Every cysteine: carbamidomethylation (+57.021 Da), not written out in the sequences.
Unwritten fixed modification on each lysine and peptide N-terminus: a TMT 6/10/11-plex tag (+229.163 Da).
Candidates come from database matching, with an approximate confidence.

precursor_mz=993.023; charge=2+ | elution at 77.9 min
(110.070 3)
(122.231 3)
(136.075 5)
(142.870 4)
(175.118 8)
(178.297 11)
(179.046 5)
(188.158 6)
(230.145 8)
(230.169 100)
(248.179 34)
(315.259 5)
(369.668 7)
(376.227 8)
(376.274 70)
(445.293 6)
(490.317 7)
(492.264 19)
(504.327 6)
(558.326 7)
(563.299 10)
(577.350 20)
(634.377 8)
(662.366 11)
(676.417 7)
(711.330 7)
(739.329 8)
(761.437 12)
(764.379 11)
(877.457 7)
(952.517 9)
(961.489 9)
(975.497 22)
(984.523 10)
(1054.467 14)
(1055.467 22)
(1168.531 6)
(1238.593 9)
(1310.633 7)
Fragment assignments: 376.274 is y1; 490.317 is y2; 577.350 is y3; 676.417 is y4; 492.264 is b2; 739.329 is b4; 1054.467 is b7; 1238.593 is b9; 711.330 is a4; 230.169 is whole tag
Suggested sequence: FDSCLSDLAAVSNK [firm, 99%]
Calculated monoisotopic mass: 1984.0341 Da
Explained intensity: 49%
Cleavages seen: 8 of 13
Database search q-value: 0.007
Measured neutral mass: 1984.031 Da
Order not fixed by the main ion series: F1-D2, S3-C4, L5-D7, L8-A9

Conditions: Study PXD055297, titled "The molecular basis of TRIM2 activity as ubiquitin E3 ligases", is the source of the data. Species listed for the study: Homo sapiens and Mus musculus. The sample: method: TMT isobaric labelling, high pH reversed-phase fractionation, nanoLC-MS/MS DDA; fraction: fraction 3. Protein digestion was performed with trypsin. Precursors were fragmented using HCD.